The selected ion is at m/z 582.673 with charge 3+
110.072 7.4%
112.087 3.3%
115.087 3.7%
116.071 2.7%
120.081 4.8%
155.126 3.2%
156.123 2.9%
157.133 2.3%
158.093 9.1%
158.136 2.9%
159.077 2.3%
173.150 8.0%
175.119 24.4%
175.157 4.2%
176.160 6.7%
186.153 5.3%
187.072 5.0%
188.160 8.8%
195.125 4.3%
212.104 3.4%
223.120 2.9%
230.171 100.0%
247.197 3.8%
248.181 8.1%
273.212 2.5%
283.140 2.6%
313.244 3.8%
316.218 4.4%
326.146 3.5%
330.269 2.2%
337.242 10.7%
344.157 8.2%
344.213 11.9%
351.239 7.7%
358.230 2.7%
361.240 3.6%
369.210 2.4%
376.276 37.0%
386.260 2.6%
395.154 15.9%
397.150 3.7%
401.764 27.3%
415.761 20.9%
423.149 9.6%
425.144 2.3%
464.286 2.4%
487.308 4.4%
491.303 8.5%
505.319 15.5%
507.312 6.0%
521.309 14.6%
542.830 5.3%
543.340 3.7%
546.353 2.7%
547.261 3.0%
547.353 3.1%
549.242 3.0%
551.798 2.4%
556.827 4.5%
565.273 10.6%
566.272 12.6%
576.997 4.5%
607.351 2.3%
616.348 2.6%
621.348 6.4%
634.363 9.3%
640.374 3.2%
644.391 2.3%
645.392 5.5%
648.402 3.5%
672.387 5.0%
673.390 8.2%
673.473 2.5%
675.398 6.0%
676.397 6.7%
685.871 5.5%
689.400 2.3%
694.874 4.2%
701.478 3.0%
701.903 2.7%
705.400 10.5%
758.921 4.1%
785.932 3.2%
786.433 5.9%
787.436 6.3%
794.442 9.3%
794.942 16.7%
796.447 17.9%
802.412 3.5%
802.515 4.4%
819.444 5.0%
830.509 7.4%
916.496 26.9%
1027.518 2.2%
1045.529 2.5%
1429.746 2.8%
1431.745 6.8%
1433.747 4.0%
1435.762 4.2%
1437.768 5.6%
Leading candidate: [TMT6plex]-NK[TMT6plex]EPNAEEK[TMT6plex]
Chance of being right: 99%
Alternatives: none found
Monoisotopic mass: 1744.9928 Da | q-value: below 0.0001 | Species: Mus musculus | Neutral mass: 1744.997 Da | Stretches of unproven order: none
Peak labels:
  230.171 cleaved tag
  376.276 y1
  916.496 y6
  415.761 b3²⁺
  505.319 y2
  521.309 b5²⁺
  344.213 b1
  705.400 y4
  634.363 y3
  351.239 b2²⁺
  830.509 b3
  621.348 b7²⁺
  685.871 b8²⁺
  819.444 y5
  556.827 b6²⁺
  576.997 precursor-NH3³⁺
  487.308 y2-H2O
  802.515 a3
  316.218 a1
  802.412 y5-NH3
  701.478 b2
  701.903 y8²⁺
  616.348 y3-H2O
  283.140 internal PNA
  1045.529 y7
  673.473 a2
  464.286 b4²⁺
  1027.518 y7-H2O

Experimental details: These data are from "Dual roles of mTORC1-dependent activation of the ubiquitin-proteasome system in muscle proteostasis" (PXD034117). Species of origin: Mus musculus. Recorded for this sample: material: skeletal muscle. The protease used was trypsin. Which instrument? Q Exactive HF.